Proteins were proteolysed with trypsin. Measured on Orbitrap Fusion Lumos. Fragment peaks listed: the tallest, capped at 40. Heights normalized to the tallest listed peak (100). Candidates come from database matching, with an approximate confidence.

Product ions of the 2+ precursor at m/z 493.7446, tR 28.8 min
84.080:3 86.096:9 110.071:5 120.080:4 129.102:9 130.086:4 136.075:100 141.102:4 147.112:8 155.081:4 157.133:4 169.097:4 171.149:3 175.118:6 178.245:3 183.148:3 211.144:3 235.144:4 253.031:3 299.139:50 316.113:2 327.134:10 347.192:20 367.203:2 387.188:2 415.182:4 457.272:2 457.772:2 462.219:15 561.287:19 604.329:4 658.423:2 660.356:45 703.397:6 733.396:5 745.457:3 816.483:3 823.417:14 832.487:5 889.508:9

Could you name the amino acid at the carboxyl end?
Lysine, symbol K.

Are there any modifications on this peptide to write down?
No, there is none to report.

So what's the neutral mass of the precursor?
First m/z − 1.00728, then × 2: 985.475 Da.

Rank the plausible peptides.
YYVIDGEK (prob. 95%)

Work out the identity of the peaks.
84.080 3 imm K-NH3
86.096 9 imm L/I
110.071 5 unassigned
120.080 4 unassigned
129.102 9 y1-H2O
130.086 4 y1-NH3
136.075 100 imm Y
141.102 4 unassigned
147.112 8 y1
155.081 4 unassigned
157.133 4 unassigned
169.097 4 unassigned
171.149 3 unassigned
175.118 6 unassigned
178.245 3 unassigned
183.148 3 unassigned
211.144 3 unassigned
235.144 4 unassigned
253.031 3 unassigned
299.139 50 a2
316.113 2 unassigned
327.134 10 b2
347.192 20 unassigned
367.203 2 unassigned
387.188 2 unassigned
415.182 4 internal IDGE
457.272 2 unassigned
457.772 2 unassigned
462.219 15 unassigned
561.287 19 y5
604.329 4 unassigned
658.423 2 unassigned
660.356 45 y6
703.397 6 unassigned
733.396 5 unassigned
745.457 3 unassigned
816.483 3 unassigned
823.417 14 y7
832.487 5 unassigned
889.508 9 unassigned

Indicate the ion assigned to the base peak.
The ion imm Y accounts for m/z 136.075: the immonium ion of tyrosine.

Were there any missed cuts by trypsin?
No.

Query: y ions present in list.
y1, y5, y6 and y7.